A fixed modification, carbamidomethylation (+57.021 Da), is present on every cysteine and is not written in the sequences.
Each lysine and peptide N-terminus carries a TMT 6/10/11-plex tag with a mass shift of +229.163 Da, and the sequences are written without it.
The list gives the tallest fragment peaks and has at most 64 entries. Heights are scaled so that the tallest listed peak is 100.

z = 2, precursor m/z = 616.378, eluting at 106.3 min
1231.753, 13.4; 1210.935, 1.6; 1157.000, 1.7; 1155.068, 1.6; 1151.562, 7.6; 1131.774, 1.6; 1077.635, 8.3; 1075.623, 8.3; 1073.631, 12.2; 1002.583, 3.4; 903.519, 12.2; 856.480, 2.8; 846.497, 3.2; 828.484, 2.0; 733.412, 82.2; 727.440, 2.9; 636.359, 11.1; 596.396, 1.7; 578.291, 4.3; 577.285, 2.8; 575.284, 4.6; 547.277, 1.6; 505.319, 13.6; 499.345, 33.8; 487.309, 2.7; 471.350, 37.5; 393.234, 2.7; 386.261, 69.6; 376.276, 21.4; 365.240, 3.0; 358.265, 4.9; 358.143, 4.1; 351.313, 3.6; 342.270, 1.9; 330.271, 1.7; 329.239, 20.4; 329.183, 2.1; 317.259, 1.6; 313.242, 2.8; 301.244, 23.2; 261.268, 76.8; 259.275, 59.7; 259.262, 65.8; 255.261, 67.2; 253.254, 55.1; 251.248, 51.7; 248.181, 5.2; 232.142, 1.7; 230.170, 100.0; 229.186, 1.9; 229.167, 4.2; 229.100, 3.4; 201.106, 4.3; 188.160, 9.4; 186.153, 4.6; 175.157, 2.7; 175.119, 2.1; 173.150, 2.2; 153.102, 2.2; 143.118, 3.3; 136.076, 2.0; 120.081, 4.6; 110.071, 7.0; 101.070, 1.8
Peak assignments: 230.170: intact tag, 301.244: a1, 329.239: b1, 358.143: int PME, 358.265: a2, 376.276: y1, 386.261: b2, 471.350: a3, 487.309: y2-H2O, 499.345: b3, 505.319: y2, 596.396: b4, 636.359: y3, 727.440: b5, 733.412: y4, 828.484: y5-H2O, 846.497: y5, 856.480: b6, 903.519: y6, 1231.753: precursor
Suggested sequence: VGIPMEK
ID confidence: 0.99
Molecular formula: C50[13C]8H100N10[15N]2O14S; Matched intensity: 47%; Bonds covered: 6 of 6; Order not shown by the fragments: none

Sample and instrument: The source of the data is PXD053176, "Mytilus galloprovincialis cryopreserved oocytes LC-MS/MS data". The sample material stems from Mytilus galloprovincialis. Experimental condition: material: oocytes; multiplexed conditions: seawater control, DMSO 1.5 M, ethylene glycol 1.5 M, each cryoprotectant with flash freezing or monitored slow freezing; fraction: 6. Digestion: trypsin. Mass spectrometer: LTQ Orbitrap Elite.